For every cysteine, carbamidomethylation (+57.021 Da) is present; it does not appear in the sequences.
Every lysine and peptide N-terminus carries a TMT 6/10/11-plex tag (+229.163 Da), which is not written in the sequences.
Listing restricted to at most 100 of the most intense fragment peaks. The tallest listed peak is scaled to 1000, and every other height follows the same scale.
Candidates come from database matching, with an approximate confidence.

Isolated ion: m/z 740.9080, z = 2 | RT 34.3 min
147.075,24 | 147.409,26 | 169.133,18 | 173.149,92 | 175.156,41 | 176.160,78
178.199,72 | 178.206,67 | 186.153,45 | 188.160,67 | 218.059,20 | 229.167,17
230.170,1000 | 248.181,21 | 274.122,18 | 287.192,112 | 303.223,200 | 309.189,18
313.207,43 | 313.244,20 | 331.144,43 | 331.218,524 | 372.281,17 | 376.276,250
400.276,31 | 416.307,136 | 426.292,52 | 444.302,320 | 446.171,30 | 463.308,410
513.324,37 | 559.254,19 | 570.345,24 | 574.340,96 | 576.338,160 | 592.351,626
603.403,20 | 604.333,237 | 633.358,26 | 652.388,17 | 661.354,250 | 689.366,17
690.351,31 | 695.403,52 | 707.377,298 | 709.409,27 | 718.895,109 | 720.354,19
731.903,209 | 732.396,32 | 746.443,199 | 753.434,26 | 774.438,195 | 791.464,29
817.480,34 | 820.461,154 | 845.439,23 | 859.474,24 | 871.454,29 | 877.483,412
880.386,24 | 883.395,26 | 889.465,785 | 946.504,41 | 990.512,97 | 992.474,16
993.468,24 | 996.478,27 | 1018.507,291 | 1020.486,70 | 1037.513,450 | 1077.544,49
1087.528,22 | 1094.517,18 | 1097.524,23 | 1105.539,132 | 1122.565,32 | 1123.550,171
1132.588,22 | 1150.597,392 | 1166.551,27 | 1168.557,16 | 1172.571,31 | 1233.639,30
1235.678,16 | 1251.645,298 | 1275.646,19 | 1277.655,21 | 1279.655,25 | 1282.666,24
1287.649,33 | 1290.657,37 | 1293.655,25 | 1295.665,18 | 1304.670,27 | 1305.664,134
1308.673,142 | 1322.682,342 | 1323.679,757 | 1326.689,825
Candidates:
#1 TLCGLDESK	99%
Modified residues: only the fixed ones
Molecular formula: C57[13C]8H111N13[15N]2O21S
Mass error: +0.4 ppm
Intensity explained: 65%
Cleavages seen: 8 of 8
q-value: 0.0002
Protein match: Lon protease homolog, mitochondrial (Lonp1, Q8CGK3)
Taxon: Mus musculus
Neutral mass: 1479.801 Da
Residues the ladder does not order: none
Annotation: y1 (376.276), y2 (463.308), y3 (592.351), y4 (707.377), y5 (820.461), y6 (877.483), y7 (1037.513), y8 (1150.597), b1 (331.218), b2 (444.302), b3 (604.333), b4 (661.354), b5 (774.438), b6 (889.465), b7 (1018.507), b8 (1105.539), y3-H2O (574.340), y4-H2O (689.366), y4-NH3 (690.351), y6-H2O (859.474), y7-NH3 (1020.486), y8-H2O (1132.588), b2-H2O (426.292), b6-H2O (871.454), b8-H2O (1087.528), a1 (303.223), a2 (416.307), a3 (576.338), a4 (633.358), a5 (746.443), a7 (990.512), a8 (1077.544), prec-H2O^2 (731.903), prec-NH3^2 (732.396), internal CG (218.059), internal LC (274.122), internal LCG (331.144), internal CGLD (446.171), tag ion (230.170)

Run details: Sample organism: Mus musculus. The sample: run type: fraction series; material: liver; genotype: Hlcs floxed; time: 24 h fasted; tmt mix: eGFP-injected control and iCre-injected Hlcs liver knockout; fraction: 2. The digestion used trypsin. MS2 spectra: HCD, acquired on Orbitrap Fusion Lumos.